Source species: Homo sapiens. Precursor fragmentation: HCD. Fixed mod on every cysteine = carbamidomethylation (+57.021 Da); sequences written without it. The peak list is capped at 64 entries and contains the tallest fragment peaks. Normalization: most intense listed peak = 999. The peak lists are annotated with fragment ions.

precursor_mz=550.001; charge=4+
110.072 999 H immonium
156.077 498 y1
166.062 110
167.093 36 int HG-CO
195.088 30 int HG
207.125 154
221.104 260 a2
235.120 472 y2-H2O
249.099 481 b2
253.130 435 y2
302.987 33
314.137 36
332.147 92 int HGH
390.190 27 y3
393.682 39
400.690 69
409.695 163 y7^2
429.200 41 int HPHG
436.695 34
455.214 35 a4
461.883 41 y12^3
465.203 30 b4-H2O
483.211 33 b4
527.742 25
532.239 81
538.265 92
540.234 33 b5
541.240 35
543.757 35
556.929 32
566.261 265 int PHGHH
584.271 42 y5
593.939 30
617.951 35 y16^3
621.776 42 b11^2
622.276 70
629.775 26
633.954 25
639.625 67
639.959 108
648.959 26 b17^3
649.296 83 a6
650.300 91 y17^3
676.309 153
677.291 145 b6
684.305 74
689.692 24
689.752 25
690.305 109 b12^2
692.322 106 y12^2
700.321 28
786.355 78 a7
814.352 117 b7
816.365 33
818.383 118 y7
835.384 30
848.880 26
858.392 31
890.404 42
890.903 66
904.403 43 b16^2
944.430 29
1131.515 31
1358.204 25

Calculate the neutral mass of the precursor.
The m/z less the proton mass (1.00728), all multiplied by 4, is 2195.975 Da.

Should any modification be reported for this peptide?
Yep: cyclisation to pyroglutamate on the N-terminus.

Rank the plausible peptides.
(pyro)-QHPHGHHPHGHHPHGHHPH, very strong, 99%